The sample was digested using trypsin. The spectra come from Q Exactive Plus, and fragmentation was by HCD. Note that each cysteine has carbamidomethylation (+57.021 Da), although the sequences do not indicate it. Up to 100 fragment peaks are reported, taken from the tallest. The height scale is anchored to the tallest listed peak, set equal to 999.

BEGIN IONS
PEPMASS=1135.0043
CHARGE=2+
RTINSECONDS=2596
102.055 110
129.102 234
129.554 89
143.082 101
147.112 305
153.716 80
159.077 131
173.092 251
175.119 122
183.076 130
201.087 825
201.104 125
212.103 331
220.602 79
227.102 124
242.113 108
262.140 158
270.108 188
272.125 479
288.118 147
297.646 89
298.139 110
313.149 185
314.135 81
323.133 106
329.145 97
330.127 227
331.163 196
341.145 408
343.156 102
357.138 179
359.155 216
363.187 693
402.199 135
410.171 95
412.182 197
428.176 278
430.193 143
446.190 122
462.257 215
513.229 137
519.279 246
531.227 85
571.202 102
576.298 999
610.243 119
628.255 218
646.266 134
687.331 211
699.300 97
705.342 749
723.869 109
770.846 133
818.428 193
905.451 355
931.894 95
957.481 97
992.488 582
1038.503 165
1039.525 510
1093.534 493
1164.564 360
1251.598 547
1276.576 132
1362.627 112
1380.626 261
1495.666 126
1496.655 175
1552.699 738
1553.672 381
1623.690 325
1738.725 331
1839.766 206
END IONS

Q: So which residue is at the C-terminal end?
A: Lysine (K)

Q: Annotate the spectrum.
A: y1 at 147.112 | y2 at 262.140 | y3 at 363.187 | y4 at 462.257 | y5 at 519.279 | y6 at 576.298 | y7 at 705.342 | y8 at 818.428 | y9 at 905.451 | y10 at 992.488 | y11 at 1093.534 | y12 at 1164.564 | y13 at 1251.598 | y15 at 1495.666 | y16 at 1552.699 | b2 at 201.087 | b3 at 272.125 | b4 at 359.155 | b5 at 430.193 | b7 at 646.266 | y1-H2O at 129.102 | y7-H2O at 687.331 | y14-H2O at 1362.627 | b2-H2O at 183.076 | b4-H2O at 341.145 | b5-H2O at 412.182 | b6-H2O at 513.229 | b7-H2O at 628.255 | b8-H2O at 699.300 | a2 at 173.092 | a4 at 331.163 | a5 at 402.199 | internal-AS at 159.077 | internal-EAS-H2O at 270.108 | internal-EAS at 288.118 | E immonium at 102.055

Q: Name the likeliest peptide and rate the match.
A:
1. AEASATDAGDESATSSIEGGVTDK (0.99)

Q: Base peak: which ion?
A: The identity of the m/z 576.298 peak is y6: the last 6 residues (GGVTDK), charge 1+.

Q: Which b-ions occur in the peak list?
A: b2, b3, b4, b5 and b7.